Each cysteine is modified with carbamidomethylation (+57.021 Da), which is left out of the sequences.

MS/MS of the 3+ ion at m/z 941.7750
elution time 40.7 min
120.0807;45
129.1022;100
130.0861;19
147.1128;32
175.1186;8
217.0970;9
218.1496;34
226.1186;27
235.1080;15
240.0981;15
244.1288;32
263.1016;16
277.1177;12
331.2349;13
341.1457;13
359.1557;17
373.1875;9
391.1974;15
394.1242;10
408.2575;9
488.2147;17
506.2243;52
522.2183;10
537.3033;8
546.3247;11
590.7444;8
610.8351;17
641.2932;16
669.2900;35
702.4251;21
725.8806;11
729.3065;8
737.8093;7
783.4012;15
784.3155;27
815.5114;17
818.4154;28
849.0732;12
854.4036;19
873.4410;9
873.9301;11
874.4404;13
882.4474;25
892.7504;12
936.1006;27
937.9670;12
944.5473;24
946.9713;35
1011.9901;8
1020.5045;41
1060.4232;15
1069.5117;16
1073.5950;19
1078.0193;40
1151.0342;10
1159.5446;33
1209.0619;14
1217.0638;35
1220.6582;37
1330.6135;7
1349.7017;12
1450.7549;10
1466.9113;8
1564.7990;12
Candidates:
* FDKDYDFEQANTEFEELRSQLAK (confidence 99%)
Molecular formula: C125H183N31O44 | Mass error: -0.1 ppm | Intensity explained: 88% | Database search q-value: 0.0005 | Stretches of unproven order: S19-Q20
Matched peaks:
120.0807;45 "immonium F"
129.1022;100 "y(1)-H2O"
130.0861;19 "y(1)-NH3"
147.1128;32 "y(1)"
175.1186;8 "n/a"
217.0970;9 "n/a"
218.1496;34 "y(2)"
226.1186;27 "n/a"
235.1080;15 "a(2)"
240.0981;15 "n/a"
244.1288;32 "internal DK"
263.1016;16 "b(2)"
277.1177;12 "internal FE"
331.2349;13 "y(3)"
341.1457;13 "n/a"
359.1557;17 "internal DKD"
373.1875;9 "b(3)-H2O"
391.1974;15 "b(3)"
394.1242;10 "internal DYD"
408.2575;9 "y(7)++"
488.2147;17 "b(4)-H2O"
506.2243;52 "b(4)"
522.2183;10 "internal DKDY"
537.3033;8 "y(9)++"
546.3247;11 "y(5)"
590.7444;8 "n/a"
610.8351;17 "y(10)++"
641.2932;16 "a(5)"
669.2900;35 "b(5)"
702.4251;21 "y(6)"
725.8806;11 "y(12)++"
729.3065;8 "n/a"
737.8093;7 "b(12)++"
783.4012;15 "n/a"
784.3155;27 "b(6)"
815.5114;17 "y(7)"
818.4154;28 "y(14)++"
849.0732;12 "n/a"
854.4036;19 "y(21)+++"
873.4410;9 "y(15)-H2O++"
873.9301;11 "y(15)-NH3++"
874.4404;13 "n/a"
882.4474;25 "y(15)++"
892.7504;12 "y(22)+++"
936.1006;27 "precursor-NH3+++"
937.9670;12 "y(16)-H2O++"
944.5473;24 "y(8)"
946.9713;35 "y(16)++"
1011.9901;8 "y(17)-NH3++"
1020.5045;41 "y(17)++"
1060.4232;15 "b(8)"
1069.5117;16 "y(18)-NH3++"
1073.5950;19 "y(9)"
1078.0193;40 "y(18)++"
1151.0342;10 "y(19)-NH3++"
1159.5446;33 "y(19)++"
1209.0619;14 "n/a"
1217.0638;35 "y(20)++"
1220.6582;37 "y(10)"
1330.6135;7 "n/a"
1349.7017;12 "y(11)"
1450.7549;10 "y(12)"
1466.9113;8 "n/a"
1564.7990;12 "y(13)"

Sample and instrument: The digestion used trypsin. Source instrument: Orbitrap Fusion.